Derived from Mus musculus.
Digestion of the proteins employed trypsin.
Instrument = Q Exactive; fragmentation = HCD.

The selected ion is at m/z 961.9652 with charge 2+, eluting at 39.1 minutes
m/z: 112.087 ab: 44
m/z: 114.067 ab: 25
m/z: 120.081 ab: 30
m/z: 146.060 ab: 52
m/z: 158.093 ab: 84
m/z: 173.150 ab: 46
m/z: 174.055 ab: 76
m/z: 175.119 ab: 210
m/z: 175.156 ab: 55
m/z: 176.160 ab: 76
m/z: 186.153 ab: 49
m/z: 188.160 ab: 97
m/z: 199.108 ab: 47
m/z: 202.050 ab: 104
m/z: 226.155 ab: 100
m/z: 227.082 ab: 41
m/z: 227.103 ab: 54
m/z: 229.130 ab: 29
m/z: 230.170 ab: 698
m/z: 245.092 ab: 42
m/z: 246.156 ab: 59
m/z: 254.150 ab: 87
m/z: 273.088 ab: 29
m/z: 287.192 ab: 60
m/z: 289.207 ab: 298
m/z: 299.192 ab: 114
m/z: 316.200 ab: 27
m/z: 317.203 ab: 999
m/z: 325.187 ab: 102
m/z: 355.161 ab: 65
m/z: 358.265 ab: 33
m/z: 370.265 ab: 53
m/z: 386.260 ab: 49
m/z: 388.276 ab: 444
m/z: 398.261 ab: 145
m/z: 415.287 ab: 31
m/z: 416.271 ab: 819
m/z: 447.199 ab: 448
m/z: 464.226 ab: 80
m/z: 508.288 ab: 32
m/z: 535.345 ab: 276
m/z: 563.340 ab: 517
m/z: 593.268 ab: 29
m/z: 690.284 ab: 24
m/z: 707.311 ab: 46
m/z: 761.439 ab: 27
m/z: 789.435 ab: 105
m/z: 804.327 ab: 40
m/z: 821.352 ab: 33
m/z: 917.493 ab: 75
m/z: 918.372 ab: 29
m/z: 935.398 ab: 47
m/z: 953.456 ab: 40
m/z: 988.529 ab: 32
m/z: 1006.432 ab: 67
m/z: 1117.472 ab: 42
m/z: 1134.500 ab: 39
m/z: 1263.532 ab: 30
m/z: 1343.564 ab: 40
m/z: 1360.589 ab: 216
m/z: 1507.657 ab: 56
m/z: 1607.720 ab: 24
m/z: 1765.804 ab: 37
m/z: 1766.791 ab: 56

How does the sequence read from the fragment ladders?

With m/z 961.9652 and charge 2+, the precursor has a neutral mass of 1921.916 Da.

y series read C-terminus first; origin at water plus a proton (19.018):
y1 175.119: +156.101 = R
y2 246.156: +71.037 = A
y 464.226: +218.070 = tentatively A + M(+15.99), or M + S, order unknown
y 593.268: +129.042 = E
y 707.311: +114.043 = N
y 821.352: +114.041 = N
y 935.398: +114.046 = N
y 1006.432: +71.034 = A
y 1134.500: +128.068 = Q
y 1263.532: +129.032 = E
y 1360.589: +97.057 = P
y 1507.657: +147.068 = F
Whole peptide (MH+) minus the last y ion: 415.27 = tentatively S + V, after taking off the terminal +229.16, order unknown

Here is the b series, read from the N-terminus and starting from a proton (1.007):
b1 317.203: +316.196 = S with the terminal +229.16
b2 416.271: +99.068 = V
b3 563.340: +147.069 = F
b5 789.435: +226.095 = tentatively E + P, order unknown
b6 917.493: +128.058 = Q
b7 988.529: +71.036 = A

Together the steps give [TMT6plex]-SVFPEQANNNE[gap 218.070]AR, with each open stretch written as its mass.

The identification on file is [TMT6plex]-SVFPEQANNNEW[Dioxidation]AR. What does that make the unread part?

218.070: W[Dioxidation], 218.069 by calculation
Calculated mass 1921.912 Da; observed 1921.916 Da.

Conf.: 0.90
Fragment matches: imm. R-NH3 (112.09), imm. F (120.08), y1-NH3 (158.09), y1 (175.12), int. PE-CO (199.11), int. PE (227.10), y2-NH3 (229.13), tag ion (230.17), y2 (246.16), a1 (289.21), b1 (317.20), int. PEQ (355.16), a2 (388.28), b2-H2O (398.26), b2 (416.27), y3-NH3 (447.20), y3 (464.23), a3 (535.35), b3 (563.34), y4 (593.27), y5-NH3 (690.28), y5 (707.31), a5 (761.44), b5 (789.44), y6-NH3 (804.33), y6 (821.35), b6 (917.49), y7-NH3 (918.37), y7 (935.40), p-NH3^2 (953.46), b7 (988.53), y8 (1006.43), y9-NH3 (1117.47), y9 (1134.50), y10 (1263.53), y11-NH3 (1343.56), y11 (1360.59), y12 (1507.66)